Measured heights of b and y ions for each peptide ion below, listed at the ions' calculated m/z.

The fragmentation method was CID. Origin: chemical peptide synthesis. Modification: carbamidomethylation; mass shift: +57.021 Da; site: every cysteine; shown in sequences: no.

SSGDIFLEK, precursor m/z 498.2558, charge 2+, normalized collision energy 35
147.113 8 (y_1) / 175.071 20 (b_2) / 232.093 1 (b_3) / 276.155 8 (y_2) / 325.200 1 (y_5++)
347.120 15 (b_4) / 382.713 1 (y_6++) / 389.239 11 (y_3) / 411.224 4 (y_7++) / 454.740 10 (y_8++)
460.204 18 (b_5) / 536.308 34 (y_4) / 607.272 5 (b_6) / 649.392 22 (y_5) / 720.356 6 (b_7)
764.419 11 (y_6) / 821.440 100 (y_7) / 849.399 10 (b_8) / 908.472 5 (y_8)

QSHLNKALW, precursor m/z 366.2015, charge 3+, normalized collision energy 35
177.082 1 (b_3++) / 205.097 60 (y_1) / 216.098 1 (b_2) / 233.624 2 (b_4++) / 290.646 1 (b_5++)
316.182 1 (y_5++) / 318.181 8 (y_2) / 353.157 5 (b_3) / 354.693 100 (b_6++) / 372.724 16 (y_6++)
389.218 2 (y_3) / 390.212 3 (b_7++) / 441.253 5 (y_7++) / 446.754 19 (b_8++) / 466.241 1 (b_4)
484.769 15 (y_8++) / 517.313 9 (y_4) / 580.284 2 (b_5) / 631.356 9 (y_5) / 744.440 3 (y_6)
779.416 1 (b_7)

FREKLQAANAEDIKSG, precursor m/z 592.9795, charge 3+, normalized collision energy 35
217.113 1 (b_3++) / 260.142 1 (y_5++) / 281.161 1 (b_4++) / 291.166 7 (y_3) / 304.177 2 (b_2)
337.703 1 (b_5++) / 360.182 1 (y_7++) / 401.732 3 (b_6++) / 404.250 25 (y_4) / 417.204 2 (y_8++)
433.219 2 (b_3) / 437.251 5 (b_7++) / 452.722 1 (y_9++) / 472.769 8 (b_8++) / 488.241 1 (y_10++)
519.277 5 (y_5) / 529.791 6 (b_9++) / 552.270 2 (y_11++) / 561.314 5 (b_4) / 565.309 9 (b_10++)
629.831 10 (b_11++) / 648.320 8 (y_6) / 672.859 3 (y_13++) / 674.398 4 (b_5) / 687.344 100 (b_12++)
719.357 7 (y_7) / 737.381 1 (y_14++) / 743.886 91 (b_13++) / 802.457 5 (b_6) / 807.934 40 (b_14++)
815.431 1 (y_15++) / 833.400 10 (y_8) / 851.450 1 (b_15++) / 873.494 4 (b_7) / 904.437 5 (y_9)
944.531 5 (b_8) / 975.474 3 (y_10) / 1058.574 2 (b_9) / 1103.533 1 (y_11) / 1129.611 1 (b_10)
1216.617 1 (y_12) / 1258.654 1 (b_11) / 1373.681 1 (b_12) / 1486.765 1 (b_13)

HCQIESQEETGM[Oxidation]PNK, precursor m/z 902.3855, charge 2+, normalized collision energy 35
261.156 2 (y_2) / 298.097 22 (b_2) / 358.208 43 (y_3) / 426.155 10 (b_3) / 505.244 4 (y_4)
506.711 1 (b_8++) / 539.240 36 (b_4) / 562.265 23 (y_5) / 621.756 1 (b_10++) / 633.269 1 (y_11++)
650.267 1 (b_11++) / 663.313 34 (y_6) / 668.282 52 (b_5) / 723.785 4 (b_12++) / 753.841 1 (y_13++)
755.314 11 (b_6) / 792.356 23 (y_7) / 833.856 33 (y_14++) / 883.373 20 (b_7) / 921.398 20 (y_8)
1012.415 31 (b_8) / 1049.457 12 (y_9) / 1136.489 72 (y_10) / 1141.458 40 (b_9) / 1242.505 31 (b_10)
1265.531 72 (y_11) / 1299.527 9 (b_11) / 1378.615 40 (y_12) / 1446.562 100 (b_12) / 1506.674 57 (y_13)
1657.658 2 (b_14) / 1666.705 7 (y_14)

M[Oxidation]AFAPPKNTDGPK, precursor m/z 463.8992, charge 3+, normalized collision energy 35
147.113 1 (y_1) / 151.097 1 (y_3++) / 219.080 11 (b_2) / 244.166 1 (y_2) / 259.134 1 (y_5++)
301.187 27 (y_3) / 316.156 2 (y_6++) / 366.148 13 (b_3) / 380.197 4 (b_7++) / 380.203 4 (y_7++)
416.214 3 (y_4) / 428.730 12 (y_8++) / 437.185 14 (b_4) / 437.218 14 (b_8++) / 477.256 60 (y_9++)
487.742 2 (b_9++) / 512.775 50 (y_10++) / 517.262 3 (y_5) / 534.238 3 (b_5) / 545.255 12 (b_10++)
573.766 1 (b_11++) / 586.309 100 (y_11++) / 621.828 35 (y_12++) / 622.292 35 (b_12++) / 631.291 16 (b_6)
631.305 16 (y_6) / 759.386 2 (b_7) / 759.400 2 (y_7) / 856.452 2 (y_8) / 873.429 1 (b_8)
953.505 1 (y_9) / 974.476 1 (b_9) / 1024.542 1 (y_10)